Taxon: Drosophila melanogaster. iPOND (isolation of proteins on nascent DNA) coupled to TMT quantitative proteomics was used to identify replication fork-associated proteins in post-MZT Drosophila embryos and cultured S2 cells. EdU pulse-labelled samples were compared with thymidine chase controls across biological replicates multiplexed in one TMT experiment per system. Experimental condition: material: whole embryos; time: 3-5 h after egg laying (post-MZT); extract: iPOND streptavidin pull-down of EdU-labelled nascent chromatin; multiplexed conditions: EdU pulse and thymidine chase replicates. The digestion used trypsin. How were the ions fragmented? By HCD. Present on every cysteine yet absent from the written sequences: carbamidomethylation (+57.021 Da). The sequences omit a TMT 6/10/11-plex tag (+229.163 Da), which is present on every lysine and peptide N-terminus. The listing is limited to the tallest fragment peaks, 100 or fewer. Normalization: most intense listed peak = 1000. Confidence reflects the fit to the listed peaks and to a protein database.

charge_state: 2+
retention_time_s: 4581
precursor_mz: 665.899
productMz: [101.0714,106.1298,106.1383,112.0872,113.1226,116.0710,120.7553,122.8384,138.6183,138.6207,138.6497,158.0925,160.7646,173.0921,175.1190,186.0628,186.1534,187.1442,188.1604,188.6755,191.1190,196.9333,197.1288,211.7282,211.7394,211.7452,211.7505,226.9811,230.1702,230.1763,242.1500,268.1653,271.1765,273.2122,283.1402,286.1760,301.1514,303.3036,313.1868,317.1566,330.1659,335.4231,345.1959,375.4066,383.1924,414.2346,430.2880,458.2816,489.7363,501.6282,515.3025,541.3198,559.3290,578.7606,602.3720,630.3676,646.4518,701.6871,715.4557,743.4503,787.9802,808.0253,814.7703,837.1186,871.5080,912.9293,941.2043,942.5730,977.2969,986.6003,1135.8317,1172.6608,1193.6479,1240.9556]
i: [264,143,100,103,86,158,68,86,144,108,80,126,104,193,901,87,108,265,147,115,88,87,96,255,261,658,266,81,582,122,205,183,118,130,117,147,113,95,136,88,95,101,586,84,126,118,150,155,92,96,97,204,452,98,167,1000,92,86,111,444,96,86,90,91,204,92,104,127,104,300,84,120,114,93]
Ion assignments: 175.1190 = y1 +R, 986.6003 = y9, 345.1959 = b1 +D, 458.2816 = b2 +L, 559.3290 = b3 +T, 630.3676 = b4 +A, 743.4503 = b5 +L, 871.5080 = b6 +Q, 158.0925 = y1-NH3, 271.1765 = y2-NH3, 541.3198 = b3-H2O, 430.2880 = a2, 602.3720 = a4, 715.4557 = a5, 268.1653 = int(LTA-H2O), 283.1402 = int(QAT-H2O), 286.1760 = int(LTA), 301.1514 = int(QAT), 313.1868 = int(ALQ), 414.2346 = int(TALQ), 101.0714 = immonium Q, 112.0872 = immonium R-NH3, 230.1702 = whole tag
Match: DLTALQATIR (confident, 99%)
Formula: C55[13C]4H104N15[15N]O18; Intensity explained: 50%; Backbone bonds with an ion: 7 of 9; Protein: ATP synthase subunit O, mitochondrial (ATPsynO, Q24439); Organism: Drosophila melanogaster